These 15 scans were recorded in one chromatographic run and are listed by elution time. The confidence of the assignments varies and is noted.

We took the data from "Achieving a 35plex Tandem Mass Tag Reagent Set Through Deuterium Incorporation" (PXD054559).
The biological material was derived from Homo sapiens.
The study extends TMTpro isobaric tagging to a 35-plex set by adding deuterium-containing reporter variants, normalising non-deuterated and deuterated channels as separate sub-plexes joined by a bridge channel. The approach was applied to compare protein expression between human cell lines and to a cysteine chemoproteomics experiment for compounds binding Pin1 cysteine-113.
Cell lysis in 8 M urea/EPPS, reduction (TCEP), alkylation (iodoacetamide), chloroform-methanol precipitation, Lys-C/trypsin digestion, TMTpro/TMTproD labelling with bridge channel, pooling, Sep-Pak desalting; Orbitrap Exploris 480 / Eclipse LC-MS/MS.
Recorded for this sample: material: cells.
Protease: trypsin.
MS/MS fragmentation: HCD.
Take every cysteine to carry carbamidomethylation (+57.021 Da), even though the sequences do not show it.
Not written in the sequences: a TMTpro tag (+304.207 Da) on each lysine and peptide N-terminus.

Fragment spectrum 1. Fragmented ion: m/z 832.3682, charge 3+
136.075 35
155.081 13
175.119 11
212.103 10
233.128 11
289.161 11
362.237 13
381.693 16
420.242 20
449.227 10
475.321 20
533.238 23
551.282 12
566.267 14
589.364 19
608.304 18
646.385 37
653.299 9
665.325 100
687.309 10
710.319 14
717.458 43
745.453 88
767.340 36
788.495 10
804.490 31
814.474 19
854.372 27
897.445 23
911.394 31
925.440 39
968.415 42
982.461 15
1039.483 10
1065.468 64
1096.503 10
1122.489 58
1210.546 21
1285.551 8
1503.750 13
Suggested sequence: N(+0.98)MGGPYGGGNYGPGGSGGSGGYGGR
Posterior probability: 99%
Monoisotopic mass: 2494.0892 Da
Source protein: Heterogeneous nuclear ribonucleoproteins A2/B1 (HNRNPA2B1, P22626)
What each peak is: 136.075 is imm. Y; 155.081 is GP internal; 175.119 is y1; 212.103 is GGP internal; 289.161 is y3; 420.242 is b1; 533.238 is y13++; 551.282 is b2; 566.267 is y6; 608.304 is b3; 653.299 is y7; 665.325 is b4; 710.319 is y8; 767.340 is y9; 854.372 is y10; 897.445 is a6; 911.394 is y11; 925.440 is b6; 968.415 is y12; 982.461 is b7; 1039.483 is b8; 1065.468 is y13; 1096.503 is b9; 1122.489 is y14; 1210.546 is b10; 1285.551 is y15

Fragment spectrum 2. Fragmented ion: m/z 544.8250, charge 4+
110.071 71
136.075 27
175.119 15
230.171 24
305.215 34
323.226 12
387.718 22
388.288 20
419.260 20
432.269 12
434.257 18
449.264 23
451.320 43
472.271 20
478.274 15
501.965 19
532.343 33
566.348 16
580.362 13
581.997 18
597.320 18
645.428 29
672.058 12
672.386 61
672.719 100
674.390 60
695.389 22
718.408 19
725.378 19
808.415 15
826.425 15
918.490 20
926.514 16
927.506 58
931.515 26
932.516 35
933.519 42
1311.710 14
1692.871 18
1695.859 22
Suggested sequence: QKPITPETAEK plus a sodium ion in place of a proton (+21.982 Da), site not determined
Posterior probability: 40%
Other candidates: other, probability 60%
What each peak is: 305.215 is whole tag; 451.320 is y1; 580.362 is y2; 581.997 is y10+++; 1311.710 is y9

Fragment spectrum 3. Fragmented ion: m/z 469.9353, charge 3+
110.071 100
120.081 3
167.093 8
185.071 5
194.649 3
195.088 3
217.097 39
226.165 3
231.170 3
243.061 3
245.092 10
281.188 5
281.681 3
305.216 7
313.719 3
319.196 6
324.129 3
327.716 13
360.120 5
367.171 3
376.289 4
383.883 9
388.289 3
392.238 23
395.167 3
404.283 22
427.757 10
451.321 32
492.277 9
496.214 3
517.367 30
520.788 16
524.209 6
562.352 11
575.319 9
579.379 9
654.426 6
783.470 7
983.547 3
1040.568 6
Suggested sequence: VLHEAEGHIV
Posterior probability: 99%
Monoisotopic mass: 1406.7843 Da
Source protein: Small nuclear ribonucleoprotein Sm D3 (SNRPD3, P62318)
What each peak is: 110.071 is imm. H; 167.093 is GH-CO internal; 195.088 is GH internal; 231.170 is y2; 305.216 is whole tag; 324.129 is EGH internal; 327.716 is b3++; 376.289 is a1; 392.238 is b4++; 395.167 is AEGH internal; 404.283 is b1; 427.757 is b5++; 492.277 is b6++; 517.367 is b2; 520.788 is b7++; 654.426 is b3; 783.470 is b4; 983.547 is b6; 1040.568 is b7

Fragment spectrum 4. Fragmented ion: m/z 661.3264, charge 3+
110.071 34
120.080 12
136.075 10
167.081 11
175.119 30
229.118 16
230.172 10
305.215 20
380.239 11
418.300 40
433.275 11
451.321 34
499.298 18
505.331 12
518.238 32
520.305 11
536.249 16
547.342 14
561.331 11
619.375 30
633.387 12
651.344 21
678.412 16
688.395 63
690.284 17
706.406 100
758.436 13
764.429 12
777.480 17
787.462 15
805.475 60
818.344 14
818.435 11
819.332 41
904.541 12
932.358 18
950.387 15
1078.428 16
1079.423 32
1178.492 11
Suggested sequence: ISGGSVVEMQGD(-18.01)EMTR
Posterior probability: 45%
Other candidates: ISGGSVVEMQGDEMT(-18.01)R, probability 30%; ISGGSVVEMQGDE(-18.01)MTR, probability 10%
Localization is not certain.
Source protein: Isocitrate dehydrogenase [NADP] cytoplasmic (IDH1, O75874)
What each peak is under the best match: 175.119 is y1; 229.118 is VE internal; 305.215 is whole tag; 418.300 is b1; 505.331 is b2; 518.238 is y4-H2O; 536.249 is y4; 619.375 is b4; 678.412 is a5; 688.395 is b5-H2O; 690.284 is y6; 706.406 is b5; 777.480 is a6; 787.462 is b6-H2O; 805.475 is b6; 818.344 is y7; 904.541 is b7; 932.358 is y8-NH3; 1078.428 is y9

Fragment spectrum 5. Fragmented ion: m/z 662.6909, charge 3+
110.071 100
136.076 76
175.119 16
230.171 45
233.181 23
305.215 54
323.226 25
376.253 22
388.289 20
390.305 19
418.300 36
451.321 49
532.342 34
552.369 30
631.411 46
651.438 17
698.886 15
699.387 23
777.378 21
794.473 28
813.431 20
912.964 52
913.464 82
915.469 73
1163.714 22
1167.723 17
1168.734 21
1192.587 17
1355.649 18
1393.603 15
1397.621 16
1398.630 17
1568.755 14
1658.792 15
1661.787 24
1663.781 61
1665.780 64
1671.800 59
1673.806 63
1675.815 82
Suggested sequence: INVYYNEAAGNK plus a sodium ion in place of a proton (+21.982 Da), site not determined
Posterior probability: 90%
Source protein: Tubulin beta-2A chain (TUBB2A, Q13885)
What each peak is: 136.076 is imm. Y; 305.215 is whole tag; 390.305 is a1; 418.300 is b1; 451.321 is y1; 532.342 is b2; 631.411 is b3; 794.473 is b4; 915.469 is y6; 1192.587 is y8; 1355.649 is y9; 1568.755 is y11

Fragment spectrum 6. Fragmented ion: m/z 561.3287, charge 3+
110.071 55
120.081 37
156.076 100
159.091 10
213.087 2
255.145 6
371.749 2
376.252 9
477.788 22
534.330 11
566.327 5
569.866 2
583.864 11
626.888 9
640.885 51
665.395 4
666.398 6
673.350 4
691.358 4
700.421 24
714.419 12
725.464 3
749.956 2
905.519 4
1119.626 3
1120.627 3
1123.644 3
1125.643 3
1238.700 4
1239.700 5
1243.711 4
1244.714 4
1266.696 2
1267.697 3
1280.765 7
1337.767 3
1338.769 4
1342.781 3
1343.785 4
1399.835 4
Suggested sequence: APIRPDIVNFVH
Posterior probability: 99%
Monoisotopic mass: 1680.9636 Da
Source protein: Large ribosomal subunit protein uL4 (RPL4, P36578)
What each peak is: 110.071 is imm. H; 120.081 is imm. F; 156.076 is y1; 213.087 is PD internal; 255.145 is y2; 371.749 is b4++; 376.252 is b1; 477.788 is b6++; 534.330 is b7++; 583.864 is b8++; 640.885 is b9++; 714.419 is b10++; 725.464 is b4-NH3; 1280.765 is b9

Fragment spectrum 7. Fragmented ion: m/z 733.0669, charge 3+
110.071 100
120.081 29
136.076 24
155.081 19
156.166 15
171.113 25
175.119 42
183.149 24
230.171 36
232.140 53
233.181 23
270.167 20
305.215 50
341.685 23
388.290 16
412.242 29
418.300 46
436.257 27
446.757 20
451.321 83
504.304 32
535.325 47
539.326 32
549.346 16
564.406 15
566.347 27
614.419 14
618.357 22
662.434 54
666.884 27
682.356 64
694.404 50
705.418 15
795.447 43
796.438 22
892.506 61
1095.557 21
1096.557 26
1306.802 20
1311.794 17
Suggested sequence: MVM(+15.99)IQDGPLPTGADK
Posterior probability: 99%
Monoisotopic mass: 2196.1780 Da
Source protein: Far upstream element-binding protein 3 (FUBP3, Q96I24)
What each peak is: 305.215 is whole tag; 436.257 is b1; 446.757 is y6++; 451.321 is y1; 535.325 is b2; 566.347 is y2; 618.357 is b3-CH4SO; 682.356 is b3; 694.404 is y4; 795.447 is b4; 892.506 is y6; 1095.557 is b7; 1096.557 is b7 13C

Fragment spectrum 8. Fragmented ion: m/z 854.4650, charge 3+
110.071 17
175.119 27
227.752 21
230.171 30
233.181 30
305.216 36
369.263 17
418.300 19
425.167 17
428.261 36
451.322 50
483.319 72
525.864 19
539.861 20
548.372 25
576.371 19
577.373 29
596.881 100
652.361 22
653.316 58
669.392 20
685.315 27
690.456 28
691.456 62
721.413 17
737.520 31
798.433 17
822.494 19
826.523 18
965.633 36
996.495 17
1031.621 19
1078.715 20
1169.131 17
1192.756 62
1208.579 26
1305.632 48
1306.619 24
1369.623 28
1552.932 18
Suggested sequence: KVEINPPDDM(+15.99)EW(+31.99)K
Posterior probability: 85%
Other candidates: other, probability 15%
Monoisotopic mass: 2560.3665 Da
Source protein: Protein SGT1 homolog (SUGT1, Q9Y2Z0)
What each peak is: 305.216 is whole tag; 369.263 is b1++; 425.167 is PPDD internal; 451.322 is y1; 483.319 is b3++; 539.861 is b4++; 596.881 is b5++; 652.361 is y2-NH3; 653.316 is y8-CH4SO++; 669.392 is y2; 685.315 is y8++; 737.520 is b1; 798.433 is y3; 965.633 is b3; 996.495 is y5-CH4SO; 1078.715 is b4; 1192.756 is b5; 1208.579 is y7-CH4SO; 1305.632 is y8-CH4SO; 1369.623 is y8

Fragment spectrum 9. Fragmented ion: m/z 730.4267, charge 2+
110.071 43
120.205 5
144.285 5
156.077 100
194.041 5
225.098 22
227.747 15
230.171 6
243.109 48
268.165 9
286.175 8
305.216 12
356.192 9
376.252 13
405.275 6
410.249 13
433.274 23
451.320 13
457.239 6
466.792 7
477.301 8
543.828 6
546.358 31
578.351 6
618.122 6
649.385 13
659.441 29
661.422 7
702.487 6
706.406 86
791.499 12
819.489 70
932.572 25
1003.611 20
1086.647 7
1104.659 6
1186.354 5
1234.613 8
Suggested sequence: ATTAGILATLSH
Posterior probability: 99%
Monoisotopic mass: 1458.8367 Da
Source protein: Ceramide transfer protein (CERT1, Q9Y5P4)
What each peak is: 110.071 is imm. H; 156.077 is y1; 225.098 is y2-H2O; 243.109 is y2; 268.165 is LAT-H2O internal; 286.175 is LAT internal; 305.216 is whole tag; 356.192 is y3; 376.252 is b1; 457.239 is y4; 477.301 is b2; 578.351 is b3; 649.385 is b4; 706.406 is b5; 791.499 is a6; 819.489 is b6; 932.572 is b7; 1003.611 is b8; 1086.647 is b9-H2O; 1104.659 is b9

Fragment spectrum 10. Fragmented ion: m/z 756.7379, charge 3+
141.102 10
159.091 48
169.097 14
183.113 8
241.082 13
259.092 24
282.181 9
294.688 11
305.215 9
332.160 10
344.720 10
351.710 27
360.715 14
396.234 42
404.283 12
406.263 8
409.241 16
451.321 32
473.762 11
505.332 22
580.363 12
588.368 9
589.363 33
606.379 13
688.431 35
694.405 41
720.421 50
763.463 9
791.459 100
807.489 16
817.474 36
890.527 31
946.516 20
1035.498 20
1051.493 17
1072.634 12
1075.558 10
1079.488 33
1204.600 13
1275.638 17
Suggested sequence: TVTNAVVTVPAYFNDS(-18.01)QR
Posterior probability: 20%
Other candidates: TVTNAVVTVPAYFND(-18.01)SQR, probability 10%; other, probability 70%
Localization is not certain.
What each peak is under the best match: 305.215 is whole tag; 332.160 is PAY internal; 406.263 is b1; 505.332 is b2; 588.368 is b3-H2O; 606.379 is b3; 720.421 is b4; 763.463 is a5; 791.459 is b5; 890.527 is b6; 1072.634 is b8-H2O; 1079.488 is y9

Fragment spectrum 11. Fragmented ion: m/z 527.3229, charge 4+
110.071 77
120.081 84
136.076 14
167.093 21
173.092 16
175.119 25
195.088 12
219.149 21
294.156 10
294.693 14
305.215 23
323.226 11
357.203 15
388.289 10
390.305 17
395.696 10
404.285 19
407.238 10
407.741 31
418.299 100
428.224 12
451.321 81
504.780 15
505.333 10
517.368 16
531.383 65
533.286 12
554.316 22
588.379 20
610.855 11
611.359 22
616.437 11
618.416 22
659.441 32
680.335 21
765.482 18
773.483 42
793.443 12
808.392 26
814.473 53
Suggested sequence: LLQNLLVGHPEHK
Posterior probability: 99%
Monoisotopic mass: 2105.2606 Da
Source protein: Hsp70-binding protein 1 (HSPBP1, Q9NZL4)
What each peak is: 110.071 is imm. H; 167.093 is GH-CO internal; 195.088 is GH internal; 294.156 is VGH internal; 294.693 is y2++; 305.215 is whole tag; 390.305 is a1; 407.238 is LVGH internal; 407.741 is y4++; 418.299 is b1; 451.321 is y1; 504.780 is y6++; 531.383 is b2; 554.316 is y7++; 588.379 is y2; 610.855 is y8++; 659.441 is b3; 773.483 is b4; 814.473 is y4

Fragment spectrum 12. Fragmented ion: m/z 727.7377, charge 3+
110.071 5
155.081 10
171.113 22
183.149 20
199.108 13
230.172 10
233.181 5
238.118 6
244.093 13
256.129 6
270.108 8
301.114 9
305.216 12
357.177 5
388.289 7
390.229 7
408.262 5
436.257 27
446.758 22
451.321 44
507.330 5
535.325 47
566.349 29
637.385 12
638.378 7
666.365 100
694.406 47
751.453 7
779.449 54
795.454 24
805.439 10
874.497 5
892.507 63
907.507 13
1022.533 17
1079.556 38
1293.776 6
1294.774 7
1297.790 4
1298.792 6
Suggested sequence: MVMIQDGPLPTGADK
Posterior probability: 99%
Monoisotopic mass: 2180.1830 Da
Source protein: Far upstream element-binding protein 3 (FUBP3, Q96I24)
What each peak is: 155.081 is GP internal; 171.113 is PT-CO internal; 199.108 is PT internal; 238.118 is PTG-H2O internal; 244.093 is QD internal; 256.129 is PTG internal; 270.108 is DGP internal; 301.114 is QDG internal; 305.216 is whole tag; 357.177 is IQD internal; 408.262 is a1; 436.257 is b1; 446.758 is y6++; 451.321 is y1; 507.330 is a2; 535.325 is b2; 566.349 is y2; 637.385 is y3; 666.365 is b3; 694.406 is y4; 751.453 is a4; 779.449 is b4; 795.454 is y5; 874.497 is y6-H2O; 892.507 is y6; 907.507 is b5; 1022.533 is b6; 1079.556 is b7

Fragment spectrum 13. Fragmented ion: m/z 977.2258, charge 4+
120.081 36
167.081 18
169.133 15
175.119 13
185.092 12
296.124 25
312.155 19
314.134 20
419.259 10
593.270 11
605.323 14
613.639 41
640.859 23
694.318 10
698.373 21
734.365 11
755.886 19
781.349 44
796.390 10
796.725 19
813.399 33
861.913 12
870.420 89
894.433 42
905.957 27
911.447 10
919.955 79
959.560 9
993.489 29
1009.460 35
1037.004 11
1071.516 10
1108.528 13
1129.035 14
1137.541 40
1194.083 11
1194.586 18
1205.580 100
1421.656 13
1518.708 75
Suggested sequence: NGEENKDDDNVFSSNLPSEPVDISTAMSER picked at isotope +1
Posterior probability: 99%
Monoisotopic mass: 3903.8566 Da
Source protein: Protein SON (SON, P18583)
What each peak is: 120.081 is imm. F; 167.081 is PS-H2O internal; 175.119 is y1; 185.092 is PS internal; 296.124 is PSE-H2O internal; 312.155 is PVD internal; 314.134 is PSE internal; 419.259 is b1; 593.270 is y5; 605.323 is b3; 640.859 is b6++; 694.318 is y6; 698.373 is b7++; 734.365 is b4; 755.886 is b8++; 781.349 is y7; 813.399 is b9++; 861.913 is b10-NH3++; 870.420 is b10++; 894.433 is y8; 911.447 is b11-NH3++; 919.955 is b11++; 993.489 is b12++; 1009.460 is y9; 1037.004 is b13++; 1071.516 is b14-H2O++; 1108.528 is y10; 1129.035 is b15-NH3++; 1137.541 is b15++; 1194.083 is b16++; 1194.586 is b16++ 13C; 1205.580 is y11; 1421.656 is y13; 1518.708 is y14

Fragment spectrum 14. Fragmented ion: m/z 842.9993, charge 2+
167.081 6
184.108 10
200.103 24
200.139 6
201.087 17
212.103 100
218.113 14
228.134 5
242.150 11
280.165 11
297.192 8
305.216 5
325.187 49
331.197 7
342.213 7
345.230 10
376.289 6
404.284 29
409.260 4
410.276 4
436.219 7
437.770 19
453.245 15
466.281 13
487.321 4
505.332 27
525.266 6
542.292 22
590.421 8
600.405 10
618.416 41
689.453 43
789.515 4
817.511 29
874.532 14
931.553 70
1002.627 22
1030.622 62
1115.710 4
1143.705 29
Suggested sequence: VTIAQGGVLPNIQA
Posterior probability: 99%
Monoisotopic mass: 1683.9844 Da
What each peak is: 184.108 is PN-CO internal; 200.103 is y2-H2O; 200.139 is NI-CO internal; 201.087 is y2-NH3; 212.103 is PN internal; 218.113 is y2; 228.134 is NI internal; 242.150 is IQ internal; 305.216 is whole tag; 325.187 is LPN internal; 331.197 is y3; 376.289 is a1; 404.284 is b1; 453.245 is PNIQ internal; 487.321 is b2-H2O; 505.332 is b2; 525.266 is y5-NH3; 542.292 is y5; 590.421 is a3; 600.405 is b3-H2O; 618.416 is b3; 689.453 is b4; 789.515 is a5; 817.511 is b5; 874.532 is b6; 931.553 is b7; 1002.627 is a8; 1030.622 is b8; 1115.710 is a9; 1143.705 is b9

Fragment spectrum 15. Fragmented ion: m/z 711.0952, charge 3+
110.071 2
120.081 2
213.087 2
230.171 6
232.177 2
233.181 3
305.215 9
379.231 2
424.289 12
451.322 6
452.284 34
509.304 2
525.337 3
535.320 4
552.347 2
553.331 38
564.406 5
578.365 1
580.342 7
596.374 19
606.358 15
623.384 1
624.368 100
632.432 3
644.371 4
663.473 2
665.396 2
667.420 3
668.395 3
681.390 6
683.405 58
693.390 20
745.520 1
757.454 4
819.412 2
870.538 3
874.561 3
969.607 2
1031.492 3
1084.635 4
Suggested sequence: PQNLLVDPDTAVLK
Posterior probability: 90%
Monoisotopic mass: 2130.2546 Da
Source protein: Glycogen synthase kinase-3 alpha (GSK3A, P49840)
What each peak is: 305.215 is whole tag; 451.322 is y1; 564.406 is y2; 644.371 is b3; 663.473 is y3; 757.454 is b4; 870.538 is b5; 969.607 is b6; 1084.635 is b7